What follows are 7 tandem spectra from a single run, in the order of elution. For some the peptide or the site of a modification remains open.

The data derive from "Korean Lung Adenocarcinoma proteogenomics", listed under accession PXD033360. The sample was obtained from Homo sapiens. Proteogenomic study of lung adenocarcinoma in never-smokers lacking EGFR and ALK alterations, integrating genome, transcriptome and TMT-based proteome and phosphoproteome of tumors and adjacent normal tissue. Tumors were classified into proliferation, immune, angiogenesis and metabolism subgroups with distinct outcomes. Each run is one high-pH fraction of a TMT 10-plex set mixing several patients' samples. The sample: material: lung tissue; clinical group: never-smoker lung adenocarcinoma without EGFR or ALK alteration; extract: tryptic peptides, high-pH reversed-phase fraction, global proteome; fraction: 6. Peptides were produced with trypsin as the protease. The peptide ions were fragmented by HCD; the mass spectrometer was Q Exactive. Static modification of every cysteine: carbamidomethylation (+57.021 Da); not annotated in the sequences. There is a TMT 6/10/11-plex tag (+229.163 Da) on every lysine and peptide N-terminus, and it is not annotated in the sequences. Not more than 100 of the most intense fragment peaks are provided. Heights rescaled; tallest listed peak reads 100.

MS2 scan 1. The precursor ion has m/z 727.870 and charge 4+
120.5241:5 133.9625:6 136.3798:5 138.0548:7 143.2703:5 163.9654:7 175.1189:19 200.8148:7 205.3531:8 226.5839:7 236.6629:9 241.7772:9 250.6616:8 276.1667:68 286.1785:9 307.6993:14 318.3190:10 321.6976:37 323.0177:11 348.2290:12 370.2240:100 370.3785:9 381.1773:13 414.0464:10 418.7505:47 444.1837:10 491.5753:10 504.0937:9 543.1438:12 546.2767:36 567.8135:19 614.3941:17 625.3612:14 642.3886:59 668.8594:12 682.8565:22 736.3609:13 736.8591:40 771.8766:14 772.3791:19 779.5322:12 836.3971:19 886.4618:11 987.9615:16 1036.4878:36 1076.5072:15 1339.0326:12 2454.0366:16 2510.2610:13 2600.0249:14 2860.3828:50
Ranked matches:
1. RNAAPPPSNTEAPPGETRTEAGAETR as its M+2 isotope | strong, 90%
Mods: only the fixed ones; Backbone bonds with an ion: 12 of 25; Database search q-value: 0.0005; Order taken from the database: R1-N2, P7-N9, P13-E16, T17-E24
Peak labels: [(175.1189, "y1"), (250.6616, "b2^2"), (276.1667, "y2"), (286.1785, "b3^2"), (321.6976, "b4^2"), (370.2240, "b5^2"), (381.1773, "int(PPGE)"), (418.7505, "b6^2"), (546.2767, "y10^2"), (567.8135, "b9^2"), (614.3941, "a4"), (625.3612, "b4-17"), (642.3886, "b4"), (682.8565, "b11^2"), (736.3609, "y14^2"), (736.8591, "y14^2 13C"), (771.8766, "y15^2"), (772.3791, "y15^2 13C"), (836.3971, "y16^2")]

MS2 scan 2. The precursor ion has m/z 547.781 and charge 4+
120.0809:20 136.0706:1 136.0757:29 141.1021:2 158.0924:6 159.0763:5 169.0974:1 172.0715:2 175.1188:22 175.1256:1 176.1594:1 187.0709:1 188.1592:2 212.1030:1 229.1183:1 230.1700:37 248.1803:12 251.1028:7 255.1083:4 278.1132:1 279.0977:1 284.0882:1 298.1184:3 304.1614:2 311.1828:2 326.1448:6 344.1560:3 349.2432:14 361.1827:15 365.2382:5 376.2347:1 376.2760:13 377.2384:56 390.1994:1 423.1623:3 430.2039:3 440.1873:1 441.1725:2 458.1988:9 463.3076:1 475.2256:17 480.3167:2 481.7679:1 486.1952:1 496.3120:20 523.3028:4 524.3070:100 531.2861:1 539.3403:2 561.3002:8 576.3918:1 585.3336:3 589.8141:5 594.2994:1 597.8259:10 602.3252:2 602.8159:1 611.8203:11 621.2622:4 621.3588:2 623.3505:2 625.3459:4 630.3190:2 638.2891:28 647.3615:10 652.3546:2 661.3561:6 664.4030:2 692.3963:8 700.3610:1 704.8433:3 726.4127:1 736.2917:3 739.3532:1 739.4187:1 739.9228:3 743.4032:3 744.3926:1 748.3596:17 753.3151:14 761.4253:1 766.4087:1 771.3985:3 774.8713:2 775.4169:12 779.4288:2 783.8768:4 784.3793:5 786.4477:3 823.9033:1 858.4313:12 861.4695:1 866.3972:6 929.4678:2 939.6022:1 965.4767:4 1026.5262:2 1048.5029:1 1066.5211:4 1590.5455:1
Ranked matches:
1. FFPASADRTVIDYNGER as its M+1 isotope | very strong, 99%
Mods: only the fixed ones; Backbone bonds with an ion: 14 of 16; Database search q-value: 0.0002; Order taken from the database: A6-R8
Peak labels: [(120.0809, "F immonium"), (136.0757, "Y immonium"), (141.1021, "int(PA-28)"), (158.0924, "y1-17"), (159.0763, "int(AS)"), (169.0974, "int(PA)"), (172.0715, "int(NG)"), (175.1188, "y1"), (187.0709, "int(AD)"), (229.1183, "int(ID)"), (230.1700, "cleaved tag"), (251.1028, "int(DY-28)"), (278.1132, "int(YN)"), (279.0977, "int(DY)"), (304.1614, "y2"), (344.1560, "y3-17"), (349.2432, "a1"), (361.1827, "y3"), (377.2384, "b1"), (430.2039, "int(SADR)"), (458.1988, "y4-17"), (475.2256, "y4"), (496.3120, "a2"), (524.3070, "b2"), (561.3002, "b8^2"), (602.8159, "b9-18^2"), (611.8203, "b9^2"), (621.2622, "y5-17"), (621.3588, "b3"), (638.2891, "y5"), (652.3546, "b10-18^2"), (661.3561, "b10^2"), (664.4030, "a4"), (692.3963, "b4"), (704.8433, "y12^2"), (736.2917, "y6-17"), (739.3532, "y13-18^2"), (748.3596, "y13^2"), (753.3151, "y6"), (761.4253, "b5-18"), (766.4087, "b12-18^2"), (774.8713, "y14-18^2"), (775.4169, "b12^2"), (779.4288, "b5"), (783.8768, "y14^2"), (784.3793, "y14^2 13C"), (866.3972, "y7"), (1048.5029, "y9-18"), (1066.5211, "y9")]

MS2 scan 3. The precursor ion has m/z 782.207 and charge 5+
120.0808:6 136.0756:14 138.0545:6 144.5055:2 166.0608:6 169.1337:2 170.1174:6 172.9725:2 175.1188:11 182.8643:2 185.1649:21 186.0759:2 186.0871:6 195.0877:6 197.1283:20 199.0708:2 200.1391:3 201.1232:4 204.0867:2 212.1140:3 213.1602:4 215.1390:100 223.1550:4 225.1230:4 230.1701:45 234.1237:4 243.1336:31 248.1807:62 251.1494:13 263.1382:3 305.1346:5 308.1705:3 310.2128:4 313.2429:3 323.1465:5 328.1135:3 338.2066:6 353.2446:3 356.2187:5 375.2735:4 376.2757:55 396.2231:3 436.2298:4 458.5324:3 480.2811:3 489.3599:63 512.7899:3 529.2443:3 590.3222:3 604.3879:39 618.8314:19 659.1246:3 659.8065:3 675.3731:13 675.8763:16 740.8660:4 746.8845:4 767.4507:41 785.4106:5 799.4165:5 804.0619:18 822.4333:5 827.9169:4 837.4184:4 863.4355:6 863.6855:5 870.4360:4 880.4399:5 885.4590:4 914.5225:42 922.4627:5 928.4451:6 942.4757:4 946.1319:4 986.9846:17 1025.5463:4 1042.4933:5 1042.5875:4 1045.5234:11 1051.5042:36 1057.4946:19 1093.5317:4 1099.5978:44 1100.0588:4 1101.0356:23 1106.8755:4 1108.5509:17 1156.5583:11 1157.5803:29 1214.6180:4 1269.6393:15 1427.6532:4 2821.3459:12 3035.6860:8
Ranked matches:
1. EILVEESN[+0.9840]VQRVDSPVTVCGDIHGQFYDLK as its M+1 isotope | weak, 55%
2. EILVEESNVQRVDSPVTVCGDIHGQFYDLK as its M+2 isotope | very weak, 20%
3. EILVEESNVQ[+0.9840]RVDSPVTVCGDIHGQFYDLK as its M+1 isotope | very weak, 10%
Deamidation and a 13C precursor both add about 1 Da.
Peak labels (first sequence): [(120.0808, "F immonium"), (136.0756, "Y immonium"), (230.1701, "cleaved tag"), (308.1705, "int(IHG)"), (323.1465, "int(HGQ)"), (376.2757, "y1"), (436.2298, "int(IHGQ)"), (489.3599, "y2"), (512.7899, "y6-18^2"), (604.3879, "y3"), (618.8314, "y8^2"), (675.3731, "y9^2"), (675.8763, "y9^2 13C"), (767.4507, "y4"), (914.5225, "y5"), (1025.5463, "y6-17"), (1042.5875, "y6"), (1099.5978, "y7")]

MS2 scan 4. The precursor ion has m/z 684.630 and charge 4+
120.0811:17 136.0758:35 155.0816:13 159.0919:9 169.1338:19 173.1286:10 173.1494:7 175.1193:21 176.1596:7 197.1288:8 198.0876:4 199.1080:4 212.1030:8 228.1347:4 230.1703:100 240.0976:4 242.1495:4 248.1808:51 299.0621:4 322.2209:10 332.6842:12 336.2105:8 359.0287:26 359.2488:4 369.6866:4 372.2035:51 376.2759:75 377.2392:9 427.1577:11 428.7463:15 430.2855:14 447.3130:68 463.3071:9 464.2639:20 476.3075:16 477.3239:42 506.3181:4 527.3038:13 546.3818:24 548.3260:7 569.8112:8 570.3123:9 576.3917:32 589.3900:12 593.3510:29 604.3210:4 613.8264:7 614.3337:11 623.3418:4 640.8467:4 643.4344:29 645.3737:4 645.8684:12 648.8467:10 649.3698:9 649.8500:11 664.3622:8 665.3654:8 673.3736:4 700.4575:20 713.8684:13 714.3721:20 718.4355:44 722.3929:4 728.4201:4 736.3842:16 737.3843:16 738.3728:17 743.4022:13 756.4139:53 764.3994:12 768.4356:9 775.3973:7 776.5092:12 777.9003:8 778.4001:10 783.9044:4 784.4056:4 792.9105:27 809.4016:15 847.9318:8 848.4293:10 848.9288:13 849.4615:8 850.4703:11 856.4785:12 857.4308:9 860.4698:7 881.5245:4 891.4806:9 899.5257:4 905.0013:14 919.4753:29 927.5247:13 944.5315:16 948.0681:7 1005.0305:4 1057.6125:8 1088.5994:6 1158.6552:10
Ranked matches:
1. RNQDLAPNSAEQASILSLVTK plus a sodium ion in place of a proton (+21.982 Da), site not determined | weak, 40%
2. FVLEPELM[+15.9949]SGANDVSSLGPVAK as its M+1 isotope | very weak, 15%
The fragments do not clearly separate these candidates.
Peak labels (first sequence): [(230.1703, "cleaved tag"), (242.1495, "b2-17^2"), (359.2488, "y1-17"), (372.2035, "b4^2"), (376.2759, "y1"), (428.7463, "b5^2"), (464.2639, "b6^2"), (477.3239, "y2"), (569.8112, "b8^2"), (570.3123, "b8^2 13C"), (576.3917, "y3"), (604.3210, "b9-18^2"), (648.8467, "b10^2"), (743.4022, "b4"), (776.5092, "y5"), (856.4785, "b5"), (899.5257, "a6"), (905.0013, "y15^2"), (927.5247, "b6")]

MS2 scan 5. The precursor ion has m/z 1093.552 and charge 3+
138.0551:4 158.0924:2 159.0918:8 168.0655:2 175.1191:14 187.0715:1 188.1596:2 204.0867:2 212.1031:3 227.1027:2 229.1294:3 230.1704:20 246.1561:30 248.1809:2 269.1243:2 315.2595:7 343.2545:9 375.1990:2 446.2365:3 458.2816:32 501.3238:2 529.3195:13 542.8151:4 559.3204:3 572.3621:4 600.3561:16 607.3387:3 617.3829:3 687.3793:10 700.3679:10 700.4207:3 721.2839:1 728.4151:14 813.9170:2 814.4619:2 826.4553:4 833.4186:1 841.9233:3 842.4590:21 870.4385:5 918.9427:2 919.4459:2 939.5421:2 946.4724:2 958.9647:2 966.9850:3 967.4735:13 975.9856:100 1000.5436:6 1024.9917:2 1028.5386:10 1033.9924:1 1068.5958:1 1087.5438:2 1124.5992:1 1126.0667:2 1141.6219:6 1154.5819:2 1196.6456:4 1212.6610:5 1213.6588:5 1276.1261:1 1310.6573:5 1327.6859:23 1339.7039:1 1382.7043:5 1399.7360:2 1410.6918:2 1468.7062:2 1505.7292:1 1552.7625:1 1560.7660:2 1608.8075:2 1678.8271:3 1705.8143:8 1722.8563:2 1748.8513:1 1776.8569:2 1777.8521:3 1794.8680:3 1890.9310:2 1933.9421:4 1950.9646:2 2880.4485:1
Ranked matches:
1. IDAAQNWLADPNGGPEGEEQIRGALAEAR as its M+1 isotope | very strong, 99%
Mods: only the fixed ones; Backbone bonds with an ion: 21 of 28; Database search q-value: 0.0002; Order taken from the database: P11-N12, G14-E16, G17-E18, Q20-R22, G23-A24
Peak labels: [(158.0924, "y1-17"), (159.0918, "W immonium"), (175.1191, "y1"), (187.0715, "int(DA)"), (212.1031, "int(PN)"), (227.1027, "int(PE)"), (229.1294, "y2-17"), (230.1704, "cleaved tag"), (246.1561, "y2"), (269.1243, "int(PNG)"), (315.2595, "a1"), (343.2545, "b1"), (375.1990, "y3"), (446.2365, "y4"), (458.2816, "b2"), (501.3238, "a3"), (529.3195, "b3"), (542.8151, "y10^2"), (559.3204, "y5"), (572.3621, "a4"), (600.3561, "b4"), (607.3387, "y11^2"), (687.3793, "y7"), (700.3679, "y13^2"), (700.4207, "a5"), (728.4151, "b5"), (814.4619, "a6"), (826.4553, "y8-17"), (833.4186, "y16-17^2"), (841.9233, "y16^2"), (842.4590, "b6"), (870.4385, "y17^2"), (918.9427, "y18-17^2"), (919.4459, "y18-17^2 13C"), (939.5421, "y9-17"), (966.9850, "y19-18^2"), (967.4735, "y19-17^2"), (975.9856, "y19^2"), (1000.5436, "a7"), (1024.9917, "y20-17^2"), (1028.5386, "b7"), (1087.5438, "precursor-17^3"), (1124.5992, "b8-17"), (1141.6219, "b8"), (1196.6456, "y11-17"), (1212.6610, "b9"), (1213.6588, "y11"), (1310.6573, "b10-17"), (1327.6859, "b10"), (1382.7043, "y13-17"), (1399.7360, "y13"), (1410.6918, "y27^2"), (1608.8075, "y15-17"), (1722.8563, "y17-17"), (1933.9421, "y19-17"), (1950.9646, "y19")]

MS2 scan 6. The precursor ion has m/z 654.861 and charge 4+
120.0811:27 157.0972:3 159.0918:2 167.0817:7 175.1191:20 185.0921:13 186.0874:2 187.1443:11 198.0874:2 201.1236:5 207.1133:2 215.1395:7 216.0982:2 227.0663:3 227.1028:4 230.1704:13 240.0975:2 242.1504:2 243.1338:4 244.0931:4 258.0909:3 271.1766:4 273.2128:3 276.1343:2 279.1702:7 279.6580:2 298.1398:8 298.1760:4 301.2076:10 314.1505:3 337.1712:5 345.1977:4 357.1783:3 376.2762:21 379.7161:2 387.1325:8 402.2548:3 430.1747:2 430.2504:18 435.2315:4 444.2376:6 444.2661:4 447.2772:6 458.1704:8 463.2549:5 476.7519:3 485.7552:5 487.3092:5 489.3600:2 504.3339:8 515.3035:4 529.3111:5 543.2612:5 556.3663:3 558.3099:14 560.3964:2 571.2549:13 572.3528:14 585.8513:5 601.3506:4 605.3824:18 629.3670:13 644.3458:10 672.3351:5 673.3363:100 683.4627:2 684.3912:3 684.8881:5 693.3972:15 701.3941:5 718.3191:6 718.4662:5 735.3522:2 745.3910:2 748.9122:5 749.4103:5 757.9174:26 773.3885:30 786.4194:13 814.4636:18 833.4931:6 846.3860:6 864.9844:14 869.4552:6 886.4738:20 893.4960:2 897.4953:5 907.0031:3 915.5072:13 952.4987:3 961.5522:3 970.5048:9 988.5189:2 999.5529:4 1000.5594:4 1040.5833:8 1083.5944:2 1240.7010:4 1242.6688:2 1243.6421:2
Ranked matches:
1. AEQDITTLEQSISRLEGQVLR as its M+1 isotope | very strong, 99%
Mods: only the fixed ones; Backbone bonds with an ion: 15 of 20; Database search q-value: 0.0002; Order taken from the database: S13-L15, G17-L20
Peak labels: [(175.1191, "y1"), (186.0874, "int(GQ)"), (187.1443, "int(IT-28)"), (198.0874, "int(QS-18)"), (201.1236, "int(SI)"), (215.1395, "int(IT)"), (216.0982, "int(QS)"), (230.1704, "cleaved tag"), (243.1338, "int(LE)"), (244.0931, "int(QD)"), (271.1766, "y2-17"), (273.2128, "a1"), (301.2076, "b1"), (357.1783, "int(QDI)"), (402.2548, "a2"), (430.2504, "b2"), (529.3111, "y9^2"), (558.3099, "b3"), (572.3528, "y5"), (585.8513, "y10^2"), (629.3670, "y11^2"), (673.3363, "b4"), (684.3912, "y12-18^2"), (684.8881, "y12-17^2"), (693.3972, "y12^2"), (701.3941, "y6"), (748.9122, "y13-18^2"), (749.4103, "y13-17^2"), (757.9174, "y13^2"), (786.4194, "b5"), (864.9844, "y15^2"), (869.4552, "b6-18"), (907.0031, "y16-17^2"), (915.5072, "y16^2"), (970.5048, "b7-18"), (988.5189, "b7"), (1040.5833, "y9-17"), (1083.5944, "b8-18"), (1240.7010, "y11-17")]

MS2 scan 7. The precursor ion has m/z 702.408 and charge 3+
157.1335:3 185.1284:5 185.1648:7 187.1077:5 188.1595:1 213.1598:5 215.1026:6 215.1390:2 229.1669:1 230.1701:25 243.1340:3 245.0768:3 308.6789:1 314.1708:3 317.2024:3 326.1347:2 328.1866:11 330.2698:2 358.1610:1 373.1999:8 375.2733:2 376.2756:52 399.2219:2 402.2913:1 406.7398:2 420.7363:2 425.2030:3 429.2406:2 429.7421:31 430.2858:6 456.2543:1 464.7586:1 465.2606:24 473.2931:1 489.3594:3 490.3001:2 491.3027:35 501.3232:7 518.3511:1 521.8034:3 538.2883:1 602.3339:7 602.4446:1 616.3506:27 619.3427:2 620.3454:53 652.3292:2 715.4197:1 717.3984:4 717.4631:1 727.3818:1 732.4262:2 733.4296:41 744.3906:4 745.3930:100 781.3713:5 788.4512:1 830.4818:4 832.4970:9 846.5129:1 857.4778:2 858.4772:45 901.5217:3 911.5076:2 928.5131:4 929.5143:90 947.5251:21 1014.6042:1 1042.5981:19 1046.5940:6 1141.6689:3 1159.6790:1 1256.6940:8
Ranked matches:
1. SLEDALAEAQRVNTK as its M+2 isotope | strong, 90%
Mods: only the fixed ones; Backbone bonds with an ion: 7 of 14; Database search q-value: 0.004; Order taken from the database: E3-D4, E8-T14
Peak labels: [(157.1335, "int(AL-28)"), (185.1284, "int(AL)"), (215.1390, "int(LE-28)"), (230.1701, "cleaved tag"), (243.1340, "int(LE)"), (245.0768, "int(ED)"), (314.1708, "int(LAE)"), (317.2024, "b1"), (358.1610, "int(LED)"), (376.2756, "y1"), (402.2913, "a2"), (430.2858, "b2"), (715.4197, "y11^2"), (717.3984, "a5"), (727.3818, "b5-18"), (745.3930, "b5"), (830.4818, "a6"), (858.4772, "b6"), (901.5217, "a7"), (911.5076, "b7-18"), (929.5143, "b7")]